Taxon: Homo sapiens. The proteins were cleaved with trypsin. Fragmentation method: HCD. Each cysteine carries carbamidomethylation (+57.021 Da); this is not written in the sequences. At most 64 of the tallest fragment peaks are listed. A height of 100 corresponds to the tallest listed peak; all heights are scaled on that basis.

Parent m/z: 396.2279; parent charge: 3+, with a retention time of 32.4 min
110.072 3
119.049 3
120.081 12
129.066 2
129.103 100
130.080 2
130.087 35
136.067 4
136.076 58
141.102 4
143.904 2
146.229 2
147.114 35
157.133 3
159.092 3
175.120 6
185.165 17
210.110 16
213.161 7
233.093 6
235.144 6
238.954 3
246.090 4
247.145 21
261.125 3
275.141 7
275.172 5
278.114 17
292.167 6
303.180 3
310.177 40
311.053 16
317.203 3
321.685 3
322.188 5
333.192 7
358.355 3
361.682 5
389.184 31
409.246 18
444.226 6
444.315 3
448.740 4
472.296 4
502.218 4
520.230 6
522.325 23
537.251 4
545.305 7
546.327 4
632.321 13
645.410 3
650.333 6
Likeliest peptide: KYNMKLVYK
ID confidence: 99%
Elemental formula: C56H91N13O13S
Calculated mass: 1185.6580 Da
Precursor error: +3.3 ppm
Protein's organism: Homo sapiens
Observed mass: 1185.662 Da
Order not fixed by the main ion series: K1-Y2, N3-M4
Ion assignments: 147.114 is y1 +K, 310.177 is y2 +Y, 409.246 is y3 +V, 522.325 is y4 +L, 292.167 is b2 +KY, 537.251 is b4 +NM, 129.103 is y1-H2O, 130.087 is y1-NH3, 317.203 is y5-NH3++, 275.141 is b2-NH3, 389.184 is b3-NH3, 185.165 is int LV-CO, 213.161 is int LV, 246.090 is int NM, 278.114 is int YN, 472.296 is int MKLV, 136.076 is Y immonium